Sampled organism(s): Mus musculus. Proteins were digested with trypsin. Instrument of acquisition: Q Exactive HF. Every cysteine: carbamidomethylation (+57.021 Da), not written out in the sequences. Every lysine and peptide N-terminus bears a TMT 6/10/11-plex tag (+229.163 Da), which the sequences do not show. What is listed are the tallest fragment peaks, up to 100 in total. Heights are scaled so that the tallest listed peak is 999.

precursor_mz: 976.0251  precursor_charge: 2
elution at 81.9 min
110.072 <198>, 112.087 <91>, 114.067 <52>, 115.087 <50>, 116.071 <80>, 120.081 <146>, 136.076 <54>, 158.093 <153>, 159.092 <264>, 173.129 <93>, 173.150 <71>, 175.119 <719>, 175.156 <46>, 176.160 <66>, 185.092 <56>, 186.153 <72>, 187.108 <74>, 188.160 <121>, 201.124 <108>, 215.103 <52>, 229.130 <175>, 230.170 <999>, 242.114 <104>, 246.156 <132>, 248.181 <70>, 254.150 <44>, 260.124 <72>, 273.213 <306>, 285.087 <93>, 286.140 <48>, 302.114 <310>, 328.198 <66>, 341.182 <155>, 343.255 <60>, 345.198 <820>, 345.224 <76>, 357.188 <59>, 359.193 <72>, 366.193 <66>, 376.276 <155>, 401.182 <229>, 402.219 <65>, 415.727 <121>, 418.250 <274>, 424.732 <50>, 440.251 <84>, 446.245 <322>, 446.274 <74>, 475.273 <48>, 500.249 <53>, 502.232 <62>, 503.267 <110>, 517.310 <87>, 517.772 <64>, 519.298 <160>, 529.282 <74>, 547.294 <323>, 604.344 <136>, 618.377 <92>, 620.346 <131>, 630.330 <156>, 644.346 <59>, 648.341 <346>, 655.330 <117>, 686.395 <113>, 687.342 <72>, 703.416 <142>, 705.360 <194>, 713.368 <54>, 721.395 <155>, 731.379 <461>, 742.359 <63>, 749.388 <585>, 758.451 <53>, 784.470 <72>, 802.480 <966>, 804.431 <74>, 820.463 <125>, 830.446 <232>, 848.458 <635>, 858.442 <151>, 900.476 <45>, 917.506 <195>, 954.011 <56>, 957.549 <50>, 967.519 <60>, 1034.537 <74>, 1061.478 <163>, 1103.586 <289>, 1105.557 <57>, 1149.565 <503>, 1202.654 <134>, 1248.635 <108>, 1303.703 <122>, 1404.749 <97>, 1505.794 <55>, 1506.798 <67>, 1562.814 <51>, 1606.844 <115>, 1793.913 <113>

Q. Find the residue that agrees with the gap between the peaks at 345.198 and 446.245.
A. Difference 101.047, in line with threonine (T) (residue mass 101.048).

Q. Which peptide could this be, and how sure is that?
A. DTTTTVWDVVSATVAR [almost certain, 99%]

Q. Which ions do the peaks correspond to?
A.
* 112.087 = R-NH3 immonium
* 158.093 = y1-NH3
* 159.092 = W immonium
* 173.129 = TV-CO internal
* 175.119 = y1
* 187.108 = VS internal
* 201.124 = TV internal
* 215.103 = DV internal
* 229.130 = y2-NH3
* 230.170 = intact tag
* 242.114 = SAT-H2O internal
* 246.156 = y2
* 260.124 = SAT internal
* 302.114 = WD internal
* 328.198 = y3-NH3
* 345.198 = b1
* 345.224 = y3
* 359.193 = VSAT internal
* 401.182 = VWD internal
* 418.250 = a2
* 446.245 = b2
* 446.274 = y4
* 500.249 = VWDV internal
* 502.232 = TVWD internal
* 517.310 = y5
* 519.298 = a3
* 529.282 = b3-H2O
* 547.294 = b3
* 604.344 = y6
* 620.346 = a4
* 630.330 = b4-H2O
* 648.341 = b4
* 703.416 = y7
* 721.395 = a5
* 731.379 = b5-H2O
* 749.388 = b5
* 784.470 = y8-H2O
* 802.480 = y8
* 820.463 = a6
* 830.446 = b6-H2O
* 848.458 = b6
* 900.476 = y9-NH3
* 917.506 = y9
* 1034.537 = b7
* 1103.586 = y10
* 1149.565 = b8
* 1202.654 = y11
* 1248.635 = b9
* 1303.703 = y12
* 1404.749 = y13

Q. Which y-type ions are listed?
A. y1, y2, y3, y4, y5, y6, y7, y8, y9, y10, y11, y12 and y13.

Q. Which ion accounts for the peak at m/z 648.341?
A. The identity of the m/z 648.341 peak is b4: the first 4 residues (DTTT), charge 1+.

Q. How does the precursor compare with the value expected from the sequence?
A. The calculated m/z is 976.0203, so the error is +4.9 ppm.